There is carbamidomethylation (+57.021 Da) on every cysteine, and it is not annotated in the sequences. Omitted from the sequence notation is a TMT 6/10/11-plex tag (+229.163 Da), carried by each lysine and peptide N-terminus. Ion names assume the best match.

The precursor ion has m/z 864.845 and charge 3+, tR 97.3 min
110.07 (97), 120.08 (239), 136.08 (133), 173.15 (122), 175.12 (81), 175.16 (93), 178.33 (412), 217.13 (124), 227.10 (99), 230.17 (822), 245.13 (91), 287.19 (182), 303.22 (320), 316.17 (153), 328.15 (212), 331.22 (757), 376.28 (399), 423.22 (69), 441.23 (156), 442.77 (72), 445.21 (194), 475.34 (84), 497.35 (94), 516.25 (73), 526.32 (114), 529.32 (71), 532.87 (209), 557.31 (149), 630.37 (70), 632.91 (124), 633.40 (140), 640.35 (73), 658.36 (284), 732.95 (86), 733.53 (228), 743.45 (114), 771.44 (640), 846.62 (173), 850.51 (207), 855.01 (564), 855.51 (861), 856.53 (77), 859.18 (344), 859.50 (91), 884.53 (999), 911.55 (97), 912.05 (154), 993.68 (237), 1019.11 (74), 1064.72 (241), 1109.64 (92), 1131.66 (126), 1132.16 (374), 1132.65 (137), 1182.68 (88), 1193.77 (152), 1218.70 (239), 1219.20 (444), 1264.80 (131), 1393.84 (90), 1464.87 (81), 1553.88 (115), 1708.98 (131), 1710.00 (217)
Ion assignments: 120.08 Imm-F, 217.13 int. PF-CO, 227.10 int. PE, 230.17 cleaved tag, 245.13 int. PF, 303.22 a1, 316.17 int. PFA, 328.15 int. PET, 331.22 b1, 376.28 y1, 441.23 int. PETL, 445.21 int. PFAE, 497.35 y4²⁺, 516.25 int. PFAEA, 529.32 a3, 532.87 y5²⁺, 557.31 b3, 630.37 a4, 632.91 y7²⁺, 633.40 y7²⁺ isotope, 640.35 b4-H2O, 658.36 b4, 732.95 y9²⁺, 733.53 y2, 743.45 a5, 771.44 b5, 846.62 y3, 855.01 y11²⁺, 855.51 y11²⁺ isotope, 856.53 a6, 859.18 prec-NH3³⁺, 884.53 b6, 911.55 y12²⁺, 912.05 y12²⁺ isotope, 993.68 y4, 1064.72 y5, 1131.66 y16²⁺, 1193.77 y6, 1264.80 y7, 1393.84 y8, 1464.87 y9
Putative peptide: TPETLLPFAEAEAFLKK 99%
Modifications: only the fixed ones | Molecular formula: C114[13C]12H201N22[15N]3O32 | Neutral mass: 2591.513 Da | Stretches of unproven order: P2-E3, P7-F8

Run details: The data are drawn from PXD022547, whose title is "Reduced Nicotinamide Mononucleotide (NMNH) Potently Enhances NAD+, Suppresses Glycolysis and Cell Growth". Origin (species): Homo sapiens. Sample details: material: cultured cells. The protease here was trypsin. Acquisition details: instrument Orbitrap Fusion Lumos, fragmentation HCD.